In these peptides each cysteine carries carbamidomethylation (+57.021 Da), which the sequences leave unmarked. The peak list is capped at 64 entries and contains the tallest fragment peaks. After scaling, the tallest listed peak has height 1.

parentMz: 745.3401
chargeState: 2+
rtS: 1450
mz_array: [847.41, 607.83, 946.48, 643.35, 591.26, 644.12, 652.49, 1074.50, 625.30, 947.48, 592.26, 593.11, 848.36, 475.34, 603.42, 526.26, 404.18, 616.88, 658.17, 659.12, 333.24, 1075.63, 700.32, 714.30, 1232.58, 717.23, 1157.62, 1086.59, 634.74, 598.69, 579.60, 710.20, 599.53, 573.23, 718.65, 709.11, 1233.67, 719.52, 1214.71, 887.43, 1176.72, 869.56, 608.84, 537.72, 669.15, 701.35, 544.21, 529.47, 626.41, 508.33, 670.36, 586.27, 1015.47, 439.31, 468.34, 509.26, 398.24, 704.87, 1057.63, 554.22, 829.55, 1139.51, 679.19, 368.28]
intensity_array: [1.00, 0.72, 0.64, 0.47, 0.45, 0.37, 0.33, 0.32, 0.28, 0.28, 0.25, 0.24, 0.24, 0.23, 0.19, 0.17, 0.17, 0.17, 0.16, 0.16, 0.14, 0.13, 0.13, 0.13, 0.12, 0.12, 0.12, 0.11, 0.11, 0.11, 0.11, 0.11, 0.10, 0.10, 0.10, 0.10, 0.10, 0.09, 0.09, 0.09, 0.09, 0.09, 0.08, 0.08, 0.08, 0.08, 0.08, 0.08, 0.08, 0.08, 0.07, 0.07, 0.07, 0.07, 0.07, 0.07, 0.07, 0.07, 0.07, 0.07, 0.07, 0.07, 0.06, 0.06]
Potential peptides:
* DAAGTQVDEQAAGEK (prob. 0.99)
Modifications: none
Mass error: -2.4 ppm
Bonds covered: 9 of 14
Organism: Trypanosoma cruzi
Residues the ladder does not order: D1-A2, G4-T5, D8-E9, G13-K15
Annotated peaks:
m/z 333.24: y3
m/z 398.24: b5-18
m/z 404.18: y4
m/z 475.34: y5
m/z 526.26: b6-18
m/z 537.72: y10^2
m/z 544.21: b6
m/z 586.27: y6-17
m/z 603.42: y6
m/z 607.83: y12-18^2
m/z 616.88: y12^2
m/z 625.30: b7-18
m/z 643.35: b7
m/z 652.49: y13^2
m/z 847.41: y8
m/z 848.36: y8+i
m/z 887.43: b9
m/z 946.48: y9
m/z 947.48: y9+i
m/z 1015.47: b10
m/z 1057.63: y10-17
m/z 1074.50: y10
m/z 1075.63: y10+i
m/z 1086.59: b11
m/z 1139.51: b12-18
m/z 1157.62: b12 or y11-18
m/z 1232.58: y12
m/z 1233.67: y12+i

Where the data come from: The sample originates from Trypanosoma cruzi Dm28c. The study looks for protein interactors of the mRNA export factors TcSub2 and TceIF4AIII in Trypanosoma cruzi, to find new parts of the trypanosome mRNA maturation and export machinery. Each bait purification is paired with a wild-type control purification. Affinity-purified proteins were run into 4–12% NuPAGE gel, silver-stained, excised and digested in-gel with trypsin; peptides were analysed by nano LC-MS/MS on C18 with an Orbitrap (data-dependent CID). Sample conditions: strain: Dm28c; treatment: pull-down bait TceIF4AIII. The protein sample was treated with trypsin for digestion. MS used: LTQ Orbitrap XL ETD. The fragment scans are low resolution (about ±0.5 m/z).